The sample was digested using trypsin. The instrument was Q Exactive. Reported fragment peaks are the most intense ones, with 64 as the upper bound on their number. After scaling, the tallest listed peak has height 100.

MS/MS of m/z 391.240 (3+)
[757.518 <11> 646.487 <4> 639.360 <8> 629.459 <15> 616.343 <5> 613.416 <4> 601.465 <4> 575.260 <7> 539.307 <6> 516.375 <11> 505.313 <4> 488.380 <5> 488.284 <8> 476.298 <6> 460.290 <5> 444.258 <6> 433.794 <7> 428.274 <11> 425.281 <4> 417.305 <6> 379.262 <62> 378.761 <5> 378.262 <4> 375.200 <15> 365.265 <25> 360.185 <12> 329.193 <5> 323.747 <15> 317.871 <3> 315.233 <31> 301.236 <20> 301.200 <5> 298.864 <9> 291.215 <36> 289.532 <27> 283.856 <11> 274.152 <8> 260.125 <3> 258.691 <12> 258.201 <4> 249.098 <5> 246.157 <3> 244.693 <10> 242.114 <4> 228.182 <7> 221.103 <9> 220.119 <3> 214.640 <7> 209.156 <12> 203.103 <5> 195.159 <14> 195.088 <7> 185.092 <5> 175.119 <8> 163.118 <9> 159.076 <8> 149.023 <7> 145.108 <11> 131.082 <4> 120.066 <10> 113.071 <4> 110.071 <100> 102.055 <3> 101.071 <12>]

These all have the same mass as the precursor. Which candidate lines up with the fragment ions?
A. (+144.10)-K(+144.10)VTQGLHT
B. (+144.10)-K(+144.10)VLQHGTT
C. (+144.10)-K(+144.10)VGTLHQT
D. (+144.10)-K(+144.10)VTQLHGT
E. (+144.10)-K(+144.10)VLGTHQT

B: (+144.10)-K(+144.10)VLQHGTT. How many b and y ions match? 5 for A, 10 for B, 5 for C, 5 for D and 7 for E.

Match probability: 0.99
Fragment assignments:
101.071	immonium Q
102.055	y1-H2O
110.071	immonium H
120.066	y1
131.082	int GT-CO
145.108	intact tag
159.076	int GT
195.088	int HG
203.103	y2-H2O
209.156	b1++
258.691	b2++
260.125	y3-H2O
315.233	b3++
379.262	b4++
417.305	b1
476.298	b6++
488.380	a2
516.375	b2
601.465	a3
629.459	b3
757.518	b4